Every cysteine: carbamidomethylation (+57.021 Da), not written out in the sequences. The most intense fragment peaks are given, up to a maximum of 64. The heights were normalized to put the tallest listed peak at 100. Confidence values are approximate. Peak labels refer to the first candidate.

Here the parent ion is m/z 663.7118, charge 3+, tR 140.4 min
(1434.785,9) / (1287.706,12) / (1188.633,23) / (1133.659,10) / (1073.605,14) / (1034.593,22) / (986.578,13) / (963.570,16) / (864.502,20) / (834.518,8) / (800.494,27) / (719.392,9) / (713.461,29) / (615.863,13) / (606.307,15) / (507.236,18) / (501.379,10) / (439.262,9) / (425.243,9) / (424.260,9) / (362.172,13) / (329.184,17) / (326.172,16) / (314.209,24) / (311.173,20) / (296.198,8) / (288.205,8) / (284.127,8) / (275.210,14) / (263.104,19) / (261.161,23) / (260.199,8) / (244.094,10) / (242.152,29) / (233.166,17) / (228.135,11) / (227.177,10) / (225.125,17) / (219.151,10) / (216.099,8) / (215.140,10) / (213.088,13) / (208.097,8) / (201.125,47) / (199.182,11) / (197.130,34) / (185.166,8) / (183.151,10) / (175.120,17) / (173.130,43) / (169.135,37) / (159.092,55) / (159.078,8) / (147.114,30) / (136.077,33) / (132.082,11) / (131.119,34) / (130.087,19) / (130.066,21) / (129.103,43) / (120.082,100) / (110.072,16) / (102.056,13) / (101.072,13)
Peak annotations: imm. Q = 101.072 | imm. F = 120.082 | y1-H2O = 129.103 | y1-NH3 = 130.087 | y1 = 147.114 | imm. W = 159.092 | b2-NH3 = 225.125 | b2 = 242.152 | y2 = 275.210 | int. SIL-H2O = 296.198 | b3-H2O = 311.173 | int. SIL = 314.209 | int. PDL = 326.172 | b3 = 329.184 | int. FVD = 362.172 | b4-H2O = 424.260 | b4-NH3 = 425.243 | int. PDLL = 439.262 | y4 = 501.379 | y6 = 713.461 | y7 = 800.494 | y8 = 986.578 | y9 = 1073.605 | y10 = 1188.633 | y11 = 1287.706 | y12 = 1434.785
Candidate: IQSILFVDSWSPDLLKK - 99%
Theoretical neutral mass: 1988.0983 Da | Cleavages seen: 12 of 16 | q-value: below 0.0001 | Source protein: AB hydrolase-1 domain-containing protein (CAALFM_C600250WA, A0A1D8PPA2)

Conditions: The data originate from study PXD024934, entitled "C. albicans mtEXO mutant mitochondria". The sample under study is from Candida albicans. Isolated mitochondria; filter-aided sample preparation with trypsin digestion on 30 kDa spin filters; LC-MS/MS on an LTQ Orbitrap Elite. Experimental condition: material: isolated mitochondria; extract: FASP trypsin digest. The protease here was trypsin. The peptide ions were fragmented by HCD; the mass spectrometer was LTQ Orbitrap Elite.